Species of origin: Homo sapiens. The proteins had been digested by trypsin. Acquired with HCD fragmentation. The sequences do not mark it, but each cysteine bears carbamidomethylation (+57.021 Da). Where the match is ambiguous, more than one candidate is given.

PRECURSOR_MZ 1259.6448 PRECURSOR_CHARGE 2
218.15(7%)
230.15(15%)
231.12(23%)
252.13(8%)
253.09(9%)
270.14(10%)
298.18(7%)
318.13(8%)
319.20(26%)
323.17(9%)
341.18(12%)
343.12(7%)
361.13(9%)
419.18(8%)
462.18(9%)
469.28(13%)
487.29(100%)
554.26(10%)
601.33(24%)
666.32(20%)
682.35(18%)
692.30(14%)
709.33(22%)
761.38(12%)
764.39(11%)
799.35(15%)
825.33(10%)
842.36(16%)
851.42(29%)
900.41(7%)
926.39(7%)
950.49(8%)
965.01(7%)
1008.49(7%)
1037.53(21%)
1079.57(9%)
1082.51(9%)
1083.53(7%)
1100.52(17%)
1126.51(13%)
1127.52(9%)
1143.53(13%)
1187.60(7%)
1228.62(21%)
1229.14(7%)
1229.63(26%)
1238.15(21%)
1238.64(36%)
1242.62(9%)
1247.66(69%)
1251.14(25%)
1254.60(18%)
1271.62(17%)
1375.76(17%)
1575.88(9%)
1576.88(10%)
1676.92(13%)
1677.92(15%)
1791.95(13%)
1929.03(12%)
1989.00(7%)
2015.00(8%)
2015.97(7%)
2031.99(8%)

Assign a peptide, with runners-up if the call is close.
[Carbamyl]-TSETKHDTSLKPISVSYNPATAK
Confidence: 99%

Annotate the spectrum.
m/z 218.15: y(2)
m/z 319.20: y(3)
m/z 487.29: y(5)
m/z 601.33: y(6)
m/z 764.39: y(7)
m/z 851.42: y(8)
m/z 950.49: y(9)
m/z 1037.53: y(10)
m/z 1247.66: y(12)
m/z 1375.76: y(13)
m/z 1575.88: y(15)
m/z 1676.92: y(16)
m/z 1791.95: y(17)
m/z 965.01: y(18)++
m/z 361.13: b(3)
m/z 462.18: b(4)
m/z 842.36: b(7)
m/z 1143.53: b(10)
m/z 1271.62: b(11)
m/z 2031.99: b(18)
m/z 469.28: y(5)-H2O
m/z 343.12: b(3)-H2O
m/z 709.33: b(6)-H2O
m/z 825.33: b(7)-NH3
m/z 926.39: b(8)-NH3
m/z 1126.51: b(10)-NH3
m/z 1254.60: b(11)-NH3
m/z 1251.14: precursor-NH3++
m/z 230.15: internal TK
m/z 252.13: internal PAT-H2O
m/z 253.09: internal HD
m/z 270.14: internal PAT
m/z 298.18: internal PIS
m/z 318.13: internal SET
m/z 341.18: internal PATA
m/z 1576.88: y(15) isotope
m/z 1677.92: y(16) isotope

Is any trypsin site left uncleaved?
The peptide has 1, after K5.

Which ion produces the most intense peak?
m/z 487.29 is labelled y(5), which refers to the last 5 residues (PATAK), charge 1+.